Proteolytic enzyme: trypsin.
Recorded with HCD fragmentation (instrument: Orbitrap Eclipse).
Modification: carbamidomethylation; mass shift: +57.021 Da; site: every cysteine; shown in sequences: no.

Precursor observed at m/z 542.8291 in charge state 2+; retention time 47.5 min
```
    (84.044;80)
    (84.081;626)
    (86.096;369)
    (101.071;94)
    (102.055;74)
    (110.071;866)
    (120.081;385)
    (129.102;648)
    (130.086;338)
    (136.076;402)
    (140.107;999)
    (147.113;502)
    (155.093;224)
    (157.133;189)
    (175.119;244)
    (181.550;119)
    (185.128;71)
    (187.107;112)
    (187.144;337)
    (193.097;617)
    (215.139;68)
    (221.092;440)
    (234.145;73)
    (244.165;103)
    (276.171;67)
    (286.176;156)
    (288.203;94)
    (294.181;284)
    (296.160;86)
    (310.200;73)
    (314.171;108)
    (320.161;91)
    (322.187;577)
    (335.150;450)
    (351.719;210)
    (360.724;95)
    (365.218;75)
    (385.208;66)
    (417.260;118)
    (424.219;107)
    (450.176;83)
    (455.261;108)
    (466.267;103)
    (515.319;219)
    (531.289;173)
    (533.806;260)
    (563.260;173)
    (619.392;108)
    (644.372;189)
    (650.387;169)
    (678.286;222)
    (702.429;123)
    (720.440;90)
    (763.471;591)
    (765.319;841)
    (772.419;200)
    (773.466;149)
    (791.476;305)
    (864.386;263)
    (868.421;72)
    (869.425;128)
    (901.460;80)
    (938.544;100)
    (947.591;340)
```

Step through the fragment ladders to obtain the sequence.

The neutral mass of the precursor (m/z 542.8291, 2+) is 1083.644 Da.

y series, read from the C-terminus, beginning at water plus a proton (19.018):
y1 147.113: +128.095 = K
y2 294.181: +147.068 = F
y3 365.218: +71.037 = A
y4 466.267: +101.049 = T
y 650.387: +184.120 = a gap, perhaps A + L/I
y 763.471: +113.084 = L/I
y 947.591: +184.120 = a gap, perhaps A + L/I
Intact peptide (MH+) less the final y ion: 137.06 = H

With a proton (1.007) as the starting point, the b ladder from the N-terminus reads:
b 322.187: +321.180 = a gap (residues unknown)
b 619.392: +297.205 = a gap (residues unknown)
b 720.440: +101.048 = T
b 791.476: +71.036 = A
b 938.544: +147.068 = F
(MH+ - H2O) less the final b ion: 128.10 = K

The steps fix H<184.120>L<184.120>TAFK, where a mass stands for residues that they leave open. L stands for leucine or isoleucine, which have the same mass.

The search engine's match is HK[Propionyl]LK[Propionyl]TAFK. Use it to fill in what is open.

The gap of 184.120 is K[Propionyl], calculated 184.121.
The gap of 184.120 is K[Propionyl], calculated 184.121.
The whole peptide comes to 1083.644 Da, against 1083.644 measured.

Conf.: 0.90
Fragment assignments: {"110.071": "imm H", "129.102": "y1-H2O", "84.081": "imm K-NH3", "763.471": "y6", "322.187": "b2", "147.113": "y1", "120.081": "imm F", "86.096": "imm L/I", "947.591": "y7", "130.086": "y1-NH3", "791.476": "b6", "294.181": "y2", "351.719": "b5-H2O 2+", "650.387": "y5", "773.466": "b6-H2O", "702.429": "b5-H2O", "417.260": "b3-H2O", "619.392": "b4", "466.267": "y4", "938.544": "b7", "360.724": "b5 2+", "320.161": "TAF internal", "720.440": "b5", "365.218": "y3", "310.200": "b4 2+", "276.171": "y2-H2O"}